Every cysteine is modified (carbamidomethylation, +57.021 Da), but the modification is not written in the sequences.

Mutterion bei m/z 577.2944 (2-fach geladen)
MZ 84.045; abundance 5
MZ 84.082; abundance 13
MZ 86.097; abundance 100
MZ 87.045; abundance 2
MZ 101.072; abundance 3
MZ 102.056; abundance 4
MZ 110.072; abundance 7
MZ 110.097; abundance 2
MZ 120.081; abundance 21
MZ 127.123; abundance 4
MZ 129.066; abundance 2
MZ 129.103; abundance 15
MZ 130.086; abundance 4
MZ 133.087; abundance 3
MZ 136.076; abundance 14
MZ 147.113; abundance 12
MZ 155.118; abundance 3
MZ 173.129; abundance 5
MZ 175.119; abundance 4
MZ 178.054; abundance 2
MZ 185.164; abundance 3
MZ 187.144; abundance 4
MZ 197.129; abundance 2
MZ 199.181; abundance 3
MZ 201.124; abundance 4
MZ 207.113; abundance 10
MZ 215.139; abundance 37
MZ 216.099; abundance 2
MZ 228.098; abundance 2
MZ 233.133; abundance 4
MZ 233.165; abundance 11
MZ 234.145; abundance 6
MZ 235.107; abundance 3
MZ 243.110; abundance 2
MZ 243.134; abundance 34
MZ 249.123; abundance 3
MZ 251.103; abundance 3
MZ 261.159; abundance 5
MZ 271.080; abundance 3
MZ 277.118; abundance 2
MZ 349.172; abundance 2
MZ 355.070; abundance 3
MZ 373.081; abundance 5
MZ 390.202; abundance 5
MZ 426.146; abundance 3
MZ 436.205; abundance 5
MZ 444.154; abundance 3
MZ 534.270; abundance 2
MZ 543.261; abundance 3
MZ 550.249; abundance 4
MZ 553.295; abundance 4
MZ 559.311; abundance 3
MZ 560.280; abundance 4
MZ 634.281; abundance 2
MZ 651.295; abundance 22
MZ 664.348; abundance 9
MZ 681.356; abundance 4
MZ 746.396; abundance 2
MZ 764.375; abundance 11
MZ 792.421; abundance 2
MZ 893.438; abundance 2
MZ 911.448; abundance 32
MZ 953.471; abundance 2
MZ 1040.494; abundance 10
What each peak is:
m/z 147.11: y1+ +K
m/z 349.17: y3+ +SD
m/z 436.21: y4+ +S
m/z 550.25: y5+ +N
m/z 651.30: y6+ +T
m/z 764.38: y7+ +I
m/z 911.45: y8+ +F
m/z 1040.49: y9+ +E
m/z 243.13: b2+ +IE
m/z 390.20: b3+ +F
m/z 129.10: y1-H2O+
m/z 130.09: y1-NH3+
m/z 893.44: y8-H2O+
m/z 215.14: a2+
m/z 216.10: int TN
m/z 233.17: int FI-CO
m/z 249.12: int EF-CO
m/z 261.16: int FI
m/z 277.12: int EF
m/z 84.05: imm. E-H2O
m/z 84.08: imm. K-NH3
m/z 86.10: imm. L/I
m/z 102.06: imm. E
m/z 120.08: imm. F
Peptide matches:
- IEFITNSSDK	0.90
Formula: C50H80N12O19 | Share of listed intensity explained: 70% | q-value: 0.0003 | Species: Saccharomyces cerevisiae | Neutral mass: 1152.574 Da | Stretches of unproven order: S8-D9

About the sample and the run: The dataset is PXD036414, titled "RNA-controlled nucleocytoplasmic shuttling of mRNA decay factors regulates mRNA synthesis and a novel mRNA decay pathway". Species sampled: Saccharomyces cerevisiae. Digest: trypsin. Instrument and fragmentation method: Q Exactive, HCD.